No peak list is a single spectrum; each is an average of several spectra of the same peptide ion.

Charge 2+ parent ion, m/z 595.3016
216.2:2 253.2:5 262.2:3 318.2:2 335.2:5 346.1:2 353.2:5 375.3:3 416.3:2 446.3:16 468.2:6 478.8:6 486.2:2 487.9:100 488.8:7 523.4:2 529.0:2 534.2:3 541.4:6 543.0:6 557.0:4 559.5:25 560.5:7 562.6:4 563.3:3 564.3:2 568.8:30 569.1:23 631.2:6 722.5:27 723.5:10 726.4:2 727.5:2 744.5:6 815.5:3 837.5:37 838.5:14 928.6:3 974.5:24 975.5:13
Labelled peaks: {"y2": 262.2, "y3": 375.3, "y4": 446.3, "y5": 559.5, "y6": 722.5, "y7": 837.5, "y8": 974.5, "y8++": 487.9, "b2": 216.2, "b3": 353.2, "b4": 468.2, "b5": 631.2, "b6": 744.5, "b7": 815.5, "b8": 928.6, "y5-H2O": 541.4, "b3-H2O": 335.2, "b6-H2O": 726.4, "y5 isotope": 560.5, "y6 isotope": 723.5, "y7 isotope": 838.5, "y8 isotope": 975.5}
Leading candidate: SQHDYIALSR 0.99
Mods: none | Molecular formula: C51H80N16O17 | Bond coverage: 7 of 9 | Protein: Cell division protein ZapE (zapE, P64612) | Position in protein: 284-293 | Order not fixed by the main ion series: S1-Q2, S9-R10

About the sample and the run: The sample under study is from Escherichia coli. Ion dissociation was performed by CID. Expect fragment mass errors of up to 0.5 m/z.